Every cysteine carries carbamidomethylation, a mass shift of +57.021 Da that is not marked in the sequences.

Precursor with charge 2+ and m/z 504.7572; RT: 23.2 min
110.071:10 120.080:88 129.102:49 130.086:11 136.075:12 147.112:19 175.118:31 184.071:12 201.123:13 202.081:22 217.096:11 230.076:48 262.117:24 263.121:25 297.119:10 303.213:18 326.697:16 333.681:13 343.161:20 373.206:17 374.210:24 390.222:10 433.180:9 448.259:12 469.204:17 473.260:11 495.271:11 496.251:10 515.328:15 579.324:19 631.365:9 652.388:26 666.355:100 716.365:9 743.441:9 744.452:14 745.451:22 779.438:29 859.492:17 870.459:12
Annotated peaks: 175.118: y1; 303.213: y2; 579.324: y4; 666.355: y5; 333.681: y5++; 779.438: y6; 390.222: y6++; 230.076: b2; 343.161: b3; 202.081: a2; 201.123: LS internal; 120.080: Imm-F
Sequence: NDLSFEKR - 0.98
Modified residues: none; Molecular formula: C43H69N13O15; Theoretical neutral mass: 1007.5036 Da; Share of listed intensity explained: 48%; Bond coverage: 5 of 7; Taxon: Flavobacterium johnsoniae; Precursor neutral mass: 1007.500 Da; Stretches of unproven order: N1-D2, F5-E6

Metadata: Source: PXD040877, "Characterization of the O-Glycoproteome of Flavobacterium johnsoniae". Species of origin: Flavobacterium johnsoniae UW101. Sample conditions: strain: UW101; extract: SDS-PAGE gel bands, trypsin digest. Protease used: trypsin. MS/MS acquired on Orbitrap Fusion Lumos.